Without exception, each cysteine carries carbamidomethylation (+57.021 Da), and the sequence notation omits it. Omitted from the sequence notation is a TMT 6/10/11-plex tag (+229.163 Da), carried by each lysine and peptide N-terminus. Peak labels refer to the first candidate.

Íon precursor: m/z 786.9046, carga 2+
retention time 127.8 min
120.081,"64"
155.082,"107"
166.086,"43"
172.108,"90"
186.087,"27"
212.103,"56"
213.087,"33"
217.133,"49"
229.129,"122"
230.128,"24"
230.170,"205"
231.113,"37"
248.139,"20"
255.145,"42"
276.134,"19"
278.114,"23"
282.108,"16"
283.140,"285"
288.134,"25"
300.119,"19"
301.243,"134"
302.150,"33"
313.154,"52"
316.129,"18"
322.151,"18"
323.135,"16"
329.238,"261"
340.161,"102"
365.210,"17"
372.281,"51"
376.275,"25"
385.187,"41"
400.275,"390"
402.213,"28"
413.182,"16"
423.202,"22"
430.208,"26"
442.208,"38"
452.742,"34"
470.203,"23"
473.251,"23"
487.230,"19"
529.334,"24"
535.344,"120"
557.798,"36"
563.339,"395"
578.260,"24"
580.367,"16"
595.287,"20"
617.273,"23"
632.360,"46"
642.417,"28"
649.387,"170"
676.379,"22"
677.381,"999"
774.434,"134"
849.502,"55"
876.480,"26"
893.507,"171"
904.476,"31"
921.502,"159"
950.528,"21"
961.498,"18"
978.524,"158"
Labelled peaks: {"y1 +F": 166.086, "y2 +F": 313.154, "y5 +PGQ": 595.287, "b1 +V": 329.238, "b2 +A": 400.275, "b3 +Y": 563.339, "b4 +N": 677.381, "b5 +P": 774.434, "b6 +F": 921.502, "b7 +G": 978.524, "y3-H2O": 423.202, "y5-NH3": 578.260, "b6-NH3": 904.476, "b7-NH3": 961.498, "a1": 301.243, "a2": 372.281, "a3": 535.344, "a4": 649.387, "a6": 893.507, "a7": 950.528, "int(GP)": 155.082, "int(GQ)": 186.087, "int(NP)": 212.103, "int(QF-CO)": 248.139, "int(QF)": 276.134, "int(YN)": 278.114, "int(PGQ)": 283.140, "int(PFG)": 302.150, "int(GPGQ)": 340.161, "int(PGQF)": 430.208, "Imm-F": 120.081, "tag ion": 230.170}
Proposed peptide: VAYNPFGPGQFF
Match probability: 0.99
Molecular formula: C75[13C]4H106N15[15N]O18
Theoretical neutral mass: 1571.7976 Da
Precursor mass error: -1.8 ppm
Intensity explained: 81%
Bond coverage: 9 of 11
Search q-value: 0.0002
Peptide ends: one end was not made by the enzyme

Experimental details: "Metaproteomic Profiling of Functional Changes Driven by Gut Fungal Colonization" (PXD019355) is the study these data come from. Sample organism: Mus musculus. Digestion of the proteins employed trypsin. Acquisition details: instrument Orbitrap Fusion Lumos, fragmentation HCD.